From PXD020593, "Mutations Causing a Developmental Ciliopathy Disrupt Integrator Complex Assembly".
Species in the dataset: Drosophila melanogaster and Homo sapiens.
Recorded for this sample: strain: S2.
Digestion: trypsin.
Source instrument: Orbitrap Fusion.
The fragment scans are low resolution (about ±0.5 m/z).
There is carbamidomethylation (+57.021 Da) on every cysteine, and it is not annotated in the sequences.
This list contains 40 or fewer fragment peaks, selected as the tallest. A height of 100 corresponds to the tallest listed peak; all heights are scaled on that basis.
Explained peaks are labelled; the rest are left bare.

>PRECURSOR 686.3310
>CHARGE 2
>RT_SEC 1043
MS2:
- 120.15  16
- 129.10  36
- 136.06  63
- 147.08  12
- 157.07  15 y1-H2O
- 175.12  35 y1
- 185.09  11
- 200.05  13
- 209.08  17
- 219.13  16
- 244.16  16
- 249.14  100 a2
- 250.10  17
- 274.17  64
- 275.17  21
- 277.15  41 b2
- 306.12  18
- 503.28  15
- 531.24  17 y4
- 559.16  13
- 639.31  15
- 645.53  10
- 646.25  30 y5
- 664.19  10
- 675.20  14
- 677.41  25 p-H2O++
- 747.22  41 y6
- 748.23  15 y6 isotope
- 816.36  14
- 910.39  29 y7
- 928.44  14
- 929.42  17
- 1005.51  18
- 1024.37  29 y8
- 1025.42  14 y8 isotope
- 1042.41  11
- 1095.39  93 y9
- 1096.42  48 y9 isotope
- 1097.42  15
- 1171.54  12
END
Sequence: YIANYTDENIR
Probability correct: 99%
Modified residues: none | Chemical formula: C60H90N16O21 | Precursor mass error: +0.6 ppm | Share of listed intensity explained: 52% | Bond coverage: 7 of 10 | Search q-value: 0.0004 | Source protein: Mediator of RNA polymerase II transcription subunit 7 (MED7, Q9GYV9) | Protein positions: 18-28 | Observed mass: 1370.647 Da